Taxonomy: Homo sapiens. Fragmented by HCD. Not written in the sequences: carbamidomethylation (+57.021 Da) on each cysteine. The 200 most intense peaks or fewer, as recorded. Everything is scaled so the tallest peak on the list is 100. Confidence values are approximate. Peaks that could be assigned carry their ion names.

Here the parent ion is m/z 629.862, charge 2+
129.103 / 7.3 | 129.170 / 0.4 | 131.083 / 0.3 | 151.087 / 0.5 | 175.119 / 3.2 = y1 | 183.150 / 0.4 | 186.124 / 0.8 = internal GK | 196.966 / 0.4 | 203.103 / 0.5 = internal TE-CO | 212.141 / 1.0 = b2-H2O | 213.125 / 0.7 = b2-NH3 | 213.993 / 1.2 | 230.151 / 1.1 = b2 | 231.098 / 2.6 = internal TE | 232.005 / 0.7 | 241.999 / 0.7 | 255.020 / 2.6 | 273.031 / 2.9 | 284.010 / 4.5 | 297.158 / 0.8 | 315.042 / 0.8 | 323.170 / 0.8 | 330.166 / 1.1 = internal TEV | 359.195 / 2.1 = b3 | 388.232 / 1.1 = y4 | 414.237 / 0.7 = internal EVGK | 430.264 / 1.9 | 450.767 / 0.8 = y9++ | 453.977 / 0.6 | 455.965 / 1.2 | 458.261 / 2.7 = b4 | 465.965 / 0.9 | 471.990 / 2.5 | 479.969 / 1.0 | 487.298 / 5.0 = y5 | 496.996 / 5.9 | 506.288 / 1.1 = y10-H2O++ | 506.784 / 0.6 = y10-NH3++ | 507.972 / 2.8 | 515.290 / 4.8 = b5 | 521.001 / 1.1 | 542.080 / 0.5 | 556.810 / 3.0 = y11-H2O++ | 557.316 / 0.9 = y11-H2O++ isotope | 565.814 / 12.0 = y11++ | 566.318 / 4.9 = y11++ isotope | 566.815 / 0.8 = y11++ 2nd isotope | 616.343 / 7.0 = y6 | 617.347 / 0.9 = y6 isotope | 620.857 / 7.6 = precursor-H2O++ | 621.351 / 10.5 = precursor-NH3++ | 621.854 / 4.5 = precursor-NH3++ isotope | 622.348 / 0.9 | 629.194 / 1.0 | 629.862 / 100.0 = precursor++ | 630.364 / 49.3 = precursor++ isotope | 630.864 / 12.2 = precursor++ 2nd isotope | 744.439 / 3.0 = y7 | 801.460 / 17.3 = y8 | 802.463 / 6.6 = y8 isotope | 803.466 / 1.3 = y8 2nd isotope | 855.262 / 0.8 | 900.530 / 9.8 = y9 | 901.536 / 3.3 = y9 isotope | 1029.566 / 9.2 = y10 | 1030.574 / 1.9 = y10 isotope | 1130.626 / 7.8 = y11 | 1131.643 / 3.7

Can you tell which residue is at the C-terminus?
R, that is, arginine.

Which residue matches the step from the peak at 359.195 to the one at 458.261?
Spacing 99.066 -> valine (V), residue mass 99.068.

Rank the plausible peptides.
KTEVGKEVAAAR [almost certain, 99%]

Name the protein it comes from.
DCC-interacting protein 13-beta (APPL2, Q8NEU8), residues 160 to 171.

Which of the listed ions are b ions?
b2, b3, b4 and b5.

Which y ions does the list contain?
y1, y4, y5, y6, y7, y8, y9, y10 and y11.

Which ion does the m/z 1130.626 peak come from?
Peak m/z 1130.626 -> y11: the last 11 residues (TEVGKEVAAAR), charge 1+.